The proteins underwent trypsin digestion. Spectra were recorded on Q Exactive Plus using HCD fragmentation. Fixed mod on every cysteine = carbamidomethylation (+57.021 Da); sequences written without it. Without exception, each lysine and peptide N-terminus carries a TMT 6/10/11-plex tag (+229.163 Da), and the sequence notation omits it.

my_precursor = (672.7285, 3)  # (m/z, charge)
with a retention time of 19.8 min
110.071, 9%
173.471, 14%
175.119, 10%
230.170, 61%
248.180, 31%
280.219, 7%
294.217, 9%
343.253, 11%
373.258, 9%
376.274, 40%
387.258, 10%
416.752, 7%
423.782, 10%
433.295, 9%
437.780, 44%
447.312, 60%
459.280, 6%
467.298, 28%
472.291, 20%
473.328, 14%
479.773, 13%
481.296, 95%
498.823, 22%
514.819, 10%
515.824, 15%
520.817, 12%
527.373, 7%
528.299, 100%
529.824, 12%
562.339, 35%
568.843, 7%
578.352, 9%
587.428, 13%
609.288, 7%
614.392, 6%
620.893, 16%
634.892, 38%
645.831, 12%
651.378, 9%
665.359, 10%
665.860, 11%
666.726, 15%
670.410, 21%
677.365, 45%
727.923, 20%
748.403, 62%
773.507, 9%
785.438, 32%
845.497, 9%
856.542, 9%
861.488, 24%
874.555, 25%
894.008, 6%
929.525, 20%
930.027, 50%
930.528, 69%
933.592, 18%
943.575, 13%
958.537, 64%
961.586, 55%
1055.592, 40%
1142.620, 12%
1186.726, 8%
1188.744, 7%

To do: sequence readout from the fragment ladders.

The neutral mass calculated from the precursor m/z 672.7285 and charge 3+ is 2015.164 Da.

y ions: C-terminus first, starting mass water plus a proton (19.018):
y1 376.274: +357.256 = K(+229.16)
y2 447.312: +71.038 = A
y3 562.339: +115.027 = D
y4 677.365: +115.026 = D
y5 748.403: +71.038 = A
y6 861.488: +113.085 = L/I
y7 958.537: +97.049 = P
y8 1055.592: +97.055 = P
y9 1142.620: +87.028 = S
From: last y ion; to: whole peptide (MH+); difference: 873.55 = an unassigned stretch

b series, N-terminal residue first, counted from a proton (1.007):
b1 587.428: +586.421 = K(+229.16) with the terminal +229.16
b2 773.507: +186.079 = W
b3 874.555: +101.048 = T
b4 961.586: +87.031 = S

Record: peptide KWTSPPLADDAK, matched; mass 2015.166 Da, calculated. Telling L from I takes more than these masses.

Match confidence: 0.99
Fragment ions: 376.274 -> y1 | 447.312 -> y2 | 562.339 -> y3 | 677.365 -> y4 | 748.403 -> y5 | 861.488 -> y6 | 958.537 -> y7 | 479.773 -> y7²⁺ | 1055.592 -> y8 | 528.299 -> y8²⁺ | 1142.620 -> y9 | 587.428 -> b1 | 294.217 -> b1²⁺ | 773.507 -> b2 | 387.258 -> b2²⁺ | 874.555 -> b3 | 437.780 -> b3²⁺ | 961.586 -> b4 | 481.296 -> b4²⁺ | 529.824 -> b5²⁺ | 578.352 -> b6²⁺ | 634.892 -> b7²⁺ | 670.410 -> b8²⁺ | 727.923 -> b9²⁺ | 785.438 -> b10²⁺ | 856.542 -> b3-H2O | 943.575 -> b4-H2O | 472.291 -> b4-H2O²⁺ | 520.817 -> b5-H2O²⁺ | 933.592 -> a4 | 666.726 -> precursor-H2O³⁺ | 609.288 -> internal PPLADD | 230.170 -> tag ion